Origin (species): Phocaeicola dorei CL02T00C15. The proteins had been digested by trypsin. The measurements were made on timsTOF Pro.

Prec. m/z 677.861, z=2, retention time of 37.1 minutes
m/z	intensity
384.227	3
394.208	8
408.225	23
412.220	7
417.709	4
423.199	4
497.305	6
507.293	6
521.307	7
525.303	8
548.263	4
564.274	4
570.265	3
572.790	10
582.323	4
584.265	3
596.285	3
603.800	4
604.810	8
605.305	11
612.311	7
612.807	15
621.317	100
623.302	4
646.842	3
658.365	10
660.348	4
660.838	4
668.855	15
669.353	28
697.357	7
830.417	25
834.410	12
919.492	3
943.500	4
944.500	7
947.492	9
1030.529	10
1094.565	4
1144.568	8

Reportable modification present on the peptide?
No, nothing to report.

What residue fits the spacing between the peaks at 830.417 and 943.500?
The separation is 113.083, consistent with leucine or isoleucine (L/I) at residue mass 113.084.

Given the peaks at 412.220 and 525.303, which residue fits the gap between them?
Difference 113.083, in line with leucine or isoleucine (L/I) (residue mass 113.084).

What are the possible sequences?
{"LPNSLGDHIFNK": "firm"}

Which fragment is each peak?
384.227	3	a4+
394.208	8	b4-H2O+
408.225	23	y3+
412.220	7	b4+
417.709	4	b8++
423.199	4	internal LGDH
497.305	6	a5+
507.293	6	b5-H2O+
521.307	7	y4+
525.303	8	b5+
548.263	4	none
564.274	4	y10-NH3++
570.265	3	none
572.790	10	y10++
582.323	4	b6+
584.265	3	internal PNSLGD
596.285	3	b11-NH3++
603.800	4	none
604.810	8	b11++
605.305	11	none
612.311	7	y11-H2O++
612.807	15	y11-NH3++
621.317	100	y11++
623.302	4	none
646.842	3	none
658.365	10	y5+
660.348	4	none
660.838	4	none
668.855	15	parent-H2O++
669.353	28	parent-NH3++
697.357	7	b7+
830.417	25	y7+
834.410	12	b8+
919.492	3	none
943.500	4	y8+
944.500	7	none
947.492	9	b9+
1030.529	10	y9+
1094.565	4	b10+
1144.568	8	y10+

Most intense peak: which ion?
Peak at m/z 621.317, assigned y11++: the last 11 residues (PNSLGDHIFNK), charge 2+.

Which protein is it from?
DUF4270 domain-containing protein (E1J06_08675, A0AAX2R3G6), residues 189 to 200 (other genes whose proteins hold it: 6).